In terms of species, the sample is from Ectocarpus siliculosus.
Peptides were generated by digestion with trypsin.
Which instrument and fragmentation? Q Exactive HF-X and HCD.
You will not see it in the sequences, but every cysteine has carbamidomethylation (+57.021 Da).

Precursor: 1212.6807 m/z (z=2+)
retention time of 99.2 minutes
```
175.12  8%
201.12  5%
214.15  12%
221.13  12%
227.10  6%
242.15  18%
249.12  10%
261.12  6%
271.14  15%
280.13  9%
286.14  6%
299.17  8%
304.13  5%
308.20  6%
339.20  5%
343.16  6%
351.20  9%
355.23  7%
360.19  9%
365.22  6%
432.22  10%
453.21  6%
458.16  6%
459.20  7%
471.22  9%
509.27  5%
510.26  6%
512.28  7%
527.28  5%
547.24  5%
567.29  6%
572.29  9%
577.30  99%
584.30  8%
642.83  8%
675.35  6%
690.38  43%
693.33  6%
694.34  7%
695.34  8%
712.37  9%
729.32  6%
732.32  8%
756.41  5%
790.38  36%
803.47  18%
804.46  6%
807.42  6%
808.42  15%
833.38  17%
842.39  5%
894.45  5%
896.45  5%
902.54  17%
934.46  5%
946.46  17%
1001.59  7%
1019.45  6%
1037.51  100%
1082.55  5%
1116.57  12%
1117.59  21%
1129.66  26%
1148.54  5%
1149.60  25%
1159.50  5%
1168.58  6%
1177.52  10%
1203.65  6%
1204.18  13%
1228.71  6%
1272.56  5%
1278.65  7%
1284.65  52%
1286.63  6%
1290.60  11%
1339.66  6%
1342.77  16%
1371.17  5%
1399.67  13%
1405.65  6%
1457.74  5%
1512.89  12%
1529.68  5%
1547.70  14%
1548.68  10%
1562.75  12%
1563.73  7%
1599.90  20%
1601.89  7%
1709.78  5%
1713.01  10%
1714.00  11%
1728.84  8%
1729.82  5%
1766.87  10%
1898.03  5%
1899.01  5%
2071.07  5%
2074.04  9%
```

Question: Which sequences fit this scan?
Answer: QILGN(deam)GQLSGLNVGAVVILPEGFK [0.95]

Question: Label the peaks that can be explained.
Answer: 577.30 = y5; 690.38 = y6; 1129.66 = y11; 1599.90 = y16; 242.15 = b2; 803.47 = y7; 902.54 = y8; 1342.77 = y13; 271.14 = int NVG; 808.42 = b8-NH3; 1204.18 = prec-NH3++; 1512.89 = y15; 214.15 = a2; 1714.00 = y17 M+1; 1713.01 = y17; 712.37 = b7; 351.20 = y3; 695.34 = b7-NH3; 299.17 = int GQL; 584.30 = b6; 1278.65 = b13-NH3; 1001.59 = y9; 355.23 = b3; 694.34 = b7-H2O; 510.26 = b5-NH3; 1228.71 = y12; 343.16 = int LGN(deam)G; 567.29 = b6-NH3; 286.14 = int LGN(deam); 1203.65 = prec-H2O++; 807.42 = b8-H2O; 527.28 = b5; 509.27 = b5-H2O

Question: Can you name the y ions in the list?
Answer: y3, y5, y6, y7, y8, y9, y11, y12, y13, y15, y16 and y17.

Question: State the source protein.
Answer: Cytochrome f (petA, D1J7B1), residues 90 to 113.

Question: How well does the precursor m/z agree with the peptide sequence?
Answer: Theoretical m/z 1212.6785; mass error +1.8 ppm.